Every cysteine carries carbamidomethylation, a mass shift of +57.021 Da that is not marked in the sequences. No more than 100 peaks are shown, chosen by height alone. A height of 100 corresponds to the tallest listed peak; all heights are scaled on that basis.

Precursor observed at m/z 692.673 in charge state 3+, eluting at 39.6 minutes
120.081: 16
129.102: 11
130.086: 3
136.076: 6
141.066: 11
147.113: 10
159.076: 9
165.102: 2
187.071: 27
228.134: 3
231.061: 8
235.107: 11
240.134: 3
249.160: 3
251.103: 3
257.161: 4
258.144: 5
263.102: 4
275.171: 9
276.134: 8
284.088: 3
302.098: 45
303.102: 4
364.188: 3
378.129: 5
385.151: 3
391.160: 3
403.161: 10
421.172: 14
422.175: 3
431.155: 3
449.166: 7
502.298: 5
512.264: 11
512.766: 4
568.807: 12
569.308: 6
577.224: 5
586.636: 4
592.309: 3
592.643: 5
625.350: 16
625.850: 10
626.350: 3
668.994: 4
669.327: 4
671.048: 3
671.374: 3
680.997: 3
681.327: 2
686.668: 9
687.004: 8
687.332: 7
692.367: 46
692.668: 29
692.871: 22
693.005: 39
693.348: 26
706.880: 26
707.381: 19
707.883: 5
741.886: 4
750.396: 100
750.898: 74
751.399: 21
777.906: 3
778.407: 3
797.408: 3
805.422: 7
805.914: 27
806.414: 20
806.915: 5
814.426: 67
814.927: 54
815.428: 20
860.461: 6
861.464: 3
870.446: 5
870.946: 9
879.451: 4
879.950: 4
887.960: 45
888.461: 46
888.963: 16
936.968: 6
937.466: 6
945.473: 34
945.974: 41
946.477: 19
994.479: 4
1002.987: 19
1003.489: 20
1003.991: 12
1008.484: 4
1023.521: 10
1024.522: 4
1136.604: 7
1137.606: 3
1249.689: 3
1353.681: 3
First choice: ADDFQSYLLYSRDQVQK
Confidence in the match: 99%
Lower-ranked matches: none in contention
PTMs: none
Bonds covered: 13 of 16
Identified fragments:
120.081 immonium F
129.102 y1-H2O
130.086 y1-NH3
136.076 immonium Y
147.113 y1
159.076 a2
187.071 b2
228.134 internal QV
231.061 internal DD
235.107 internal DF-CO
251.103 internal SY
257.161 y2-H2O
258.144 y2-NH3
263.102 internal DF
275.171 y2
276.134 internal FQ
284.088 b3-H2O
302.098 b3
303.102 b3 isotope
364.188 internal SYL
378.129 internal DDF
391.160 internal DFQ
421.172 a4
422.175 a4 isotope
431.155 b4-H2O
449.166 b4
502.298 y4
512.264 y8^2+
512.766 y8^2+ isotope
568.807 y9^2+
569.308 y9^2+ isotope
577.224 b5
592.309 y14^3+
592.643 y14^3+ isotope
625.350 y10^2+
625.850 y10^2+ isotope
626.350 y10^2+ 2nd isotope
668.994 y16^3+
669.327 y16^3+ isotope
686.668 prec-H2O^3+
687.004 prec-H2O^3+ isotope
687.332 prec-H2O^3+ 2nd isotope
692.668 prec^3+
693.005 prec^3+ isotope
706.880 y11^2+
707.381 y11^2+ isotope
707.883 y11^2+ 2nd isotope
741.886 y12-NH3^2+
750.396 y12^2+
750.898 y12^2+ isotope
751.399 y12^2+ 2nd isotope
805.422 y13-H2O^2+
805.914 y13-NH3^2+
806.414 y13-NH3^2+ isotope
806.915 y13-NH3^2+ 2nd isotope
814.426 y13^2+
814.927 y13^2+ isotope
815.428 y13^2+ 2nd isotope
860.461 y7
861.464 y7 isotope
879.451 y14-NH3^2+
879.950 y14-NH3^2+ isotope
887.960 y14^2+
888.461 y14^2+ isotope
888.963 y14^2+ 2nd isotope
936.968 y15-NH3^2+
937.466 y15-NH3^2+ isotope
945.473 y15^2+
945.974 y15^2+ isotope
946.477 y15^2+ 2nd isotope
994.479 y16-NH3^2+
1002.987 y16^2+
1003.489 y16^2+ isotope
1003.991 y16^2+ 2nd isotope
1023.521 y8
1024.522 y8 isotope
1136.604 y9
1137.606 y9 isotope
1249.689 y10

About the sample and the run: Recorded for this sample: run type: standard. Fragmentation technique: HCD. Origin: chemical peptide synthesis.